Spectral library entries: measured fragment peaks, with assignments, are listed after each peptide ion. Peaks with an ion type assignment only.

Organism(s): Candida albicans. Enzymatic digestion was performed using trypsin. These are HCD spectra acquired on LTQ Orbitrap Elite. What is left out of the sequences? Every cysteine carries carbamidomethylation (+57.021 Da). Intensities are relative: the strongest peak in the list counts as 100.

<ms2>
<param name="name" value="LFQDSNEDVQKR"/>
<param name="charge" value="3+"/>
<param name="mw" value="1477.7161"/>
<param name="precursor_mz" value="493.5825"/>
<mz>101.07 102.06 120.08 158.09 175.12 202.08 216.10 233.17 244.09 261.16 276.14 303.21 431.27 488.25 530.34 545.76 600.79 601.28 645.37 774.41 888.46 975.49 1090.52</mz>
<relInt>11 3 100 4 33 4 4 30 6 4 5 5 9 7 11 5 14 18 12 9 6 9 10</relInt>
<assignment>"imm Q" "imm E" "imm F" "y1-NH3" "y1" "int SN" "int QD-CO" "a2" "int QD" "b2" "int FQ" "y2" "y3" "y8++" "y4" "y9++" "y10-H2O++" "y10-NH3++" "y5" "y6" "y7" "y8" "y9"</assignment>
</ms2>
Confidence: almost certain

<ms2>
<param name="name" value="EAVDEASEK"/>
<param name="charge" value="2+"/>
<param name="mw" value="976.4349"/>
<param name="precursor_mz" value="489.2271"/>
<mz>102.06 129.10 130.09 143.12 147.11 159.08 171.11 173.09 183.08 187.11 201.09 215.10 217.08 245.08 258.15 270.11 276.16 282.15 288.12 316.12 344.15 345.18 363.19 389.19 397.17 403.15 415.18 416.22 434.23 545.26 563.27 660.29 678.30 759.35 777.37 848.40</mz>
<relInt>22 22 12 9 25 2 3 48 25 7 29 20 10 29 13 4 13 8 2 14 5 3 30 3 7 3 2 5 36 12 37 11 100 3 27 5</relInt>
<assignment>"a1" "y1-H2O" "y1-NH3" "int AV-CO" "y1" "int AS" "int AV" "a2" "b2-H2O" "int VD-CO" "b2" "int VD" "int SE" "int DE" "y2-H2O" "int EAS-H2O" "y2" "b3-H2O" "int EAS" "int DEA" "int VDE" "y3-H2O" "y3" "y7++" "b4-H2O" "int DEAS" "b4" "y4-H2O" "y4" "y5-H2O" "y5" "y6-H2O" "y6" "y7-H2O" "y7" "y8"</assignment>
</ms2>
Confidence: almost certain

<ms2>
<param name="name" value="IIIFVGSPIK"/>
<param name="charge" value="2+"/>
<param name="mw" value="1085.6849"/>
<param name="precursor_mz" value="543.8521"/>
<mz>120.08 129.10 130.09 147.11 183.15 199.18 211.15 227.18 233.17 242.15 260.20 261.16 357.25 444.29 501.31 600.38 747.44 860.53</mz>
<relInt>78 37 23 39 19 100 18 58 14 23 10 14 37 8 19 28 33 45</relInt>
<assignment>"imm F" "y1-H2O" "y1-NH3" "y1" "int PI-CO" "a2" "int PI" "b2" "int IF-CO" "y5-H2O++" "y2" "int IF" "y3" "y4" "y5" "y6" "y7" "y8"</assignment>
</ms2>
Confidence: almost certain

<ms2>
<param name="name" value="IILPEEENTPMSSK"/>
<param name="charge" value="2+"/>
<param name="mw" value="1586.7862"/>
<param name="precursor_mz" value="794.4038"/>
<mz>129.10 130.09 147.11 199.11 199.18 227.10 227.18 234.15 321.18 356.15 485.19 549.27 615.77 616.27 624.78 650.32 681.32 700.29 764.36 785.39 893.40 1022.45 1151.50 1248.55</mz>
<relInt>24 8 17 16 100 18 89 6 12 10 6 31 6 6 30 9 8 6 8 4 9 13 14 42</relInt>
<assignment>"y1-H2O" "y1-NH3" "y1" "int TP" "a2" "int PE" "b2" "y2" "y3" "int PEE" "int PEEE" "y5" "y11-H2O++" "y11-NH3++" "y11++" "y6" "y12++" "int PEEENT" "y7" "precursor-H2O++" "y8" "y9" "y10" "y11"</assignment>
</ms2>
Confidence: almost certain